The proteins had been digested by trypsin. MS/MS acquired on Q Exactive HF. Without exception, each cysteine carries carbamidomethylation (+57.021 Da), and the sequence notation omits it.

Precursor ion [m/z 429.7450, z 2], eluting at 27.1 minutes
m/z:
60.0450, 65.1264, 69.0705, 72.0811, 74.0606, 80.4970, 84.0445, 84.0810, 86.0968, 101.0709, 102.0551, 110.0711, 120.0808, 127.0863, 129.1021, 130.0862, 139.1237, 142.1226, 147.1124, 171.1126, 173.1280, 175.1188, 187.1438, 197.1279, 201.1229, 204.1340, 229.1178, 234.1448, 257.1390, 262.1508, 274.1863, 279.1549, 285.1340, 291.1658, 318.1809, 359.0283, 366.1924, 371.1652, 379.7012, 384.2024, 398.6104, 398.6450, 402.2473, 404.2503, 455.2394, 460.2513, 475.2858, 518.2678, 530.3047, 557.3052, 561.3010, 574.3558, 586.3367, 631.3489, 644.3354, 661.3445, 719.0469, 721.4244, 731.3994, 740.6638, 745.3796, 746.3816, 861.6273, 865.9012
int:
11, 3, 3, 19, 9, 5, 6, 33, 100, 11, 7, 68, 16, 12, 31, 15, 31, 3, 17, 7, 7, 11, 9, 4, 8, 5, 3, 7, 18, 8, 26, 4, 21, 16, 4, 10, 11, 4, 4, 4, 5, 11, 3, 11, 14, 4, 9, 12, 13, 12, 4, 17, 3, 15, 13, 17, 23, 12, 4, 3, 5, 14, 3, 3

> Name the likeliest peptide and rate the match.
HFVAIGSK
Confidence: firm, 99%

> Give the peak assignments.
86.0968  immonium L/I
110.0711  immonium H
84.0810  immonium K-NH3
129.1021  y1-H2O
285.1340  b2
72.0811  immonium V
257.1390  a2
574.3558  y6
147.1124  y1
291.1658  y3
120.0808  immonium F
130.0862  y1-NH3
455.2394  b4
721.4244  y7
60.0450  immonium S
366.1924  b3-H2O
404.2503  y4
475.2858  y5
171.1126  VA internal
234.1448  y2
318.1809  FVA internal
384.2024  b3

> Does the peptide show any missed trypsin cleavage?
Zero missed sites.

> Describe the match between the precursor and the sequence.
Error -0.6 ppm vs. calculated m/z 429.7452.